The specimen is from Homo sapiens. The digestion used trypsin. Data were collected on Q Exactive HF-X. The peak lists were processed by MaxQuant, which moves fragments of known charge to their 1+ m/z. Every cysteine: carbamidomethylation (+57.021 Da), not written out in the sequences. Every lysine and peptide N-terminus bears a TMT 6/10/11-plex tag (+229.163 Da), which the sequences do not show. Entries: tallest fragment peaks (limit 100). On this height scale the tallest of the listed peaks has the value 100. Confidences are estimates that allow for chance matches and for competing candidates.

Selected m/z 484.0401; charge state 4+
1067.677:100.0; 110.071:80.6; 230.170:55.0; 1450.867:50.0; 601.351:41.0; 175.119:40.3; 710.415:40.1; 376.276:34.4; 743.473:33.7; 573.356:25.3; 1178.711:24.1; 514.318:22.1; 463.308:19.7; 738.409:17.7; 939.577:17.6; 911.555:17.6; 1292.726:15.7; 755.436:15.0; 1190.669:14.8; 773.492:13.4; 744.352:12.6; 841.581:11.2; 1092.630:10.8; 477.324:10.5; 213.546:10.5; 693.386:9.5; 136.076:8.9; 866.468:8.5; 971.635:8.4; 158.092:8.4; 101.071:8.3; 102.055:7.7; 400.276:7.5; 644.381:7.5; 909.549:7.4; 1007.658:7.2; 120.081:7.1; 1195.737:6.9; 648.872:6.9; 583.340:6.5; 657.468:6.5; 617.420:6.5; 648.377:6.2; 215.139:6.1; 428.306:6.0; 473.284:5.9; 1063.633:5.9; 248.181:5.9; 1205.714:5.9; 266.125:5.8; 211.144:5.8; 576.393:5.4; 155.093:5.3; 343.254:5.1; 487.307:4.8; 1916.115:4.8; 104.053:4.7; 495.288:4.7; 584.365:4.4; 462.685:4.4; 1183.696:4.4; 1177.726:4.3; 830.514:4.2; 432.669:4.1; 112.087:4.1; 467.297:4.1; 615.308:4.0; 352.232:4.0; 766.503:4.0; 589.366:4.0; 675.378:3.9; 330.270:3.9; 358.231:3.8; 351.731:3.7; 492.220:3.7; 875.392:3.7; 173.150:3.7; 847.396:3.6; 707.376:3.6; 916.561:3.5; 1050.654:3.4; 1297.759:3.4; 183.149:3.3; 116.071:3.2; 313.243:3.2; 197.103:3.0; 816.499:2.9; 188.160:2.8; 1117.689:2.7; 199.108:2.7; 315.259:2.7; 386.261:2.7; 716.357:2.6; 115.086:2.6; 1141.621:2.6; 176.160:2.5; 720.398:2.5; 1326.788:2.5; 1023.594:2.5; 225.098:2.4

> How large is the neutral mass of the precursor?
1932.131 Da, which is the difference m/z − 1.00728 multiplied by 4.

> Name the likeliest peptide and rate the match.
LGNSHQPEKPLVR (firm, 99%)

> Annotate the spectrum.
m/z 1067.677: y7
m/z 110.071: H immonium
m/z 230.170: intact tag
m/z 601.351: b4
m/z 175.119: y1
m/z 710.415: y10++
m/z 573.356: a4
m/z 1178.711: y8-NH3
m/z 514.318: b3
m/z 738.409: b5
m/z 841.581: y5
m/z 866.468: b6
m/z 158.092: y1-NH3
m/z 101.071: Q immonium
m/z 102.055: E immonium
m/z 400.276: b2
m/z 1195.737: y8
m/z 583.340: b4-H2O
m/z 266.125: internal HQ
m/z 211.144: internal PL
m/z 343.254: b1
m/z 487.307: internal EK
m/z 584.365: internal PEK
m/z 1177.726: y8-H2O
m/z 112.087: R-NH3 immonium
m/z 467.297: y4-NH3
m/z 589.366: y8-H2O++
m/z 492.220: internal HQPE
m/z 1050.654: y7-NH3
m/z 183.149: internal PL-CO
m/z 197.103: internal SH-CO
m/z 315.259: a1
m/z 720.398: b5-H2O
m/z 225.098: internal SH

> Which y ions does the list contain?
y1, y5, y7, y8 and y10.

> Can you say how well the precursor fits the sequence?
The m/z calculates to 484.0400, so the error is +0.1 ppm.

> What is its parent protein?
Double-strand break repair protein MRE11 (MRE11, P49959), residues 352 to 364.

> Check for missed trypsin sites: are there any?
None.